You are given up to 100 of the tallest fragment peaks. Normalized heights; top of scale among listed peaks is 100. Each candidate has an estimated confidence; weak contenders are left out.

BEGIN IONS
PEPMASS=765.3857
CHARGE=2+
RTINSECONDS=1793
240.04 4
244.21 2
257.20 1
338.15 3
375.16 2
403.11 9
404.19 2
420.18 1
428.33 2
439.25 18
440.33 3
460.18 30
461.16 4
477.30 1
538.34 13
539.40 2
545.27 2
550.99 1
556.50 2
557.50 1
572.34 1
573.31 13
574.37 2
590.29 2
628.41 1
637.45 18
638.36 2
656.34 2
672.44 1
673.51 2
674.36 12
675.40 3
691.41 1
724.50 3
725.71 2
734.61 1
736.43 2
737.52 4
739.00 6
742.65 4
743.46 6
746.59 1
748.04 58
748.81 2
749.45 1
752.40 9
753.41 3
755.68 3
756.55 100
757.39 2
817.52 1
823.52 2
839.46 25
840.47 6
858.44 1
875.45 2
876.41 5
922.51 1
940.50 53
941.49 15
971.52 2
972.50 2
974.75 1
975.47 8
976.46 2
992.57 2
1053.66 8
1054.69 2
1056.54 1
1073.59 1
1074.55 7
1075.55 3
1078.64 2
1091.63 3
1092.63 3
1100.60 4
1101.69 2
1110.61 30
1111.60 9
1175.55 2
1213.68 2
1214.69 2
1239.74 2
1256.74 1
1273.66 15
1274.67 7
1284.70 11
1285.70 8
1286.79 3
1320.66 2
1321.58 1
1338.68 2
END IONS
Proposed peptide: [+57.0215]-QAYGLTSDVVTYR (long shot)
Annotated peaks: 338.15 y2, 439.25 y3, 538.34 y4, 637.45 y5, 752.40 y6, 839.46 y7, 940.50 y8, 1053.66 y9, 1110.61 y10, 1273.66 y11, 590.29 b5, 1091.63 b10, 240.04 b2-17, 403.11 b3-17, 460.18 b4-17, 573.31 b5-17, 674.36 b6-17, 875.45 b8-18, 876.41 b8-17, 975.47 b9-17, 1074.55 b10-17, 756.55 prec-18^2, 404.19 b3-17 13C, 440.33 y3 13C, 461.16 b4-17 13C, 539.40 y4 13C, 574.37 b5-17 13C, 638.36 y5 13C, 675.40 b6-17 13C, 753.41 y6 13C, 840.47 y7 13C, 941.49 y8 13C, 976.46 b9-17 13C, 1054.69 y9 13C, 1075.55 b10-17 13C, 1111.60 y10 13C, 1274.67 y11 13C

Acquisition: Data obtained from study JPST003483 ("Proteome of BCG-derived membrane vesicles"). The sample analysed here came from Mycobacterium tuberculosis variant bovis BCG. Recorded for this sample: strain: BCG; material: membrane vesicles; extract: SDS-PAGE in-gel tryptic digest. Protease used: trypsin. Instrument = LTQ Orbitrap Velos Pro. Low-resolution MS/MS; allow 0.5 m/z on fragment masses.